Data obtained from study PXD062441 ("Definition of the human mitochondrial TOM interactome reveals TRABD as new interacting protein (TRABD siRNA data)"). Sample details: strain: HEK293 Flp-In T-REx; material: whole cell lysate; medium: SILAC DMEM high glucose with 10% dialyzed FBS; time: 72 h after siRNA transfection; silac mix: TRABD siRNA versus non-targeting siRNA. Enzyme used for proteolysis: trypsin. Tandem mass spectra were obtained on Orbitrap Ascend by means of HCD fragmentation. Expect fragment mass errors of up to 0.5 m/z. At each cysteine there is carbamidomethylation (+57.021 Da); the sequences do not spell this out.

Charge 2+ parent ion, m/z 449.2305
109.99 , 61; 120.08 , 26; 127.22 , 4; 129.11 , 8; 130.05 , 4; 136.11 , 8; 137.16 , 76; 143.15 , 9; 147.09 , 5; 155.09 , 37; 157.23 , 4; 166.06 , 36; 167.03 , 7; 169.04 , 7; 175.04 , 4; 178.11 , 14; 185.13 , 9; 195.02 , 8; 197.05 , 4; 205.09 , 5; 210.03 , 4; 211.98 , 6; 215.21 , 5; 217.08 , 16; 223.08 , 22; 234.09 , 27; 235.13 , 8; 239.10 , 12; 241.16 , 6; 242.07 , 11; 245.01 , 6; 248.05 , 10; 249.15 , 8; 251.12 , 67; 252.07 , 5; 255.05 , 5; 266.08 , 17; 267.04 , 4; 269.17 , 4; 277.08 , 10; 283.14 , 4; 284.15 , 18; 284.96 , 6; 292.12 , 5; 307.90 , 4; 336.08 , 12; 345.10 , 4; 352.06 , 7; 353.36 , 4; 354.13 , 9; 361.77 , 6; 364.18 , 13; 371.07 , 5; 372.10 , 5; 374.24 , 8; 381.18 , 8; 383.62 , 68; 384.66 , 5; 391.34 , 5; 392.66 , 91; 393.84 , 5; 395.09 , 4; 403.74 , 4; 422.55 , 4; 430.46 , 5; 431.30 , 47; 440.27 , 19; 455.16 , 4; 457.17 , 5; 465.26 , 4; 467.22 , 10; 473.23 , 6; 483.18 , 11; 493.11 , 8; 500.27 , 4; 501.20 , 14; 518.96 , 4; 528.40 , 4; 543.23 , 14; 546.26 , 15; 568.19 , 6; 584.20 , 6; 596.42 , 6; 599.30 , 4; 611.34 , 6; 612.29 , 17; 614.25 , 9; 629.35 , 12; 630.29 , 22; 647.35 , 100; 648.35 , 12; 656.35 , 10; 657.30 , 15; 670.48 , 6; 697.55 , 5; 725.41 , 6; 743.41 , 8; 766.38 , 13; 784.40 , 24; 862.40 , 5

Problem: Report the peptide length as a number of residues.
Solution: 7 residues in total.

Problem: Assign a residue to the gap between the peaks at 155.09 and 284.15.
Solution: The residue mass of glutamate (E) is 129.04, which matches the gap of 129.06.

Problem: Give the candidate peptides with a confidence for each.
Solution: IHTDFEK(+8)
Assignment confidence: 99%
Alternative assignments: nothing close

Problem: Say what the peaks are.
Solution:
m/z 647.35: y5
m/z 392.66: y6 2+
m/z 137.16: y1-H2O
m/z 251.12: b2
m/z 109.99: imm H
m/z 431.30: y3
m/z 155.09: y1
m/z 234.09: b4 2+ or b2-NH3
m/z 120.08: imm F
m/z 784.40: y6
m/z 630.29: y5-NH3
m/z 223.08: a2
m/z 440.27: parent-H2O 2+
m/z 284.15: y2
m/z 546.26: y4
m/z 766.38: y6-H2O
m/z 648.35: y5 13C
m/z 467.22: b4
m/z 614.25: b5
m/z 743.41: b6
m/z 725.41: b6-H2O

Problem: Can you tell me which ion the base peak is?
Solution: The identity of the m/z 647.35 peak is y5: the last 5 residues (TDFEK), charge 1+.

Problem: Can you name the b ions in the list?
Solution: b2, b4, b5 and b6.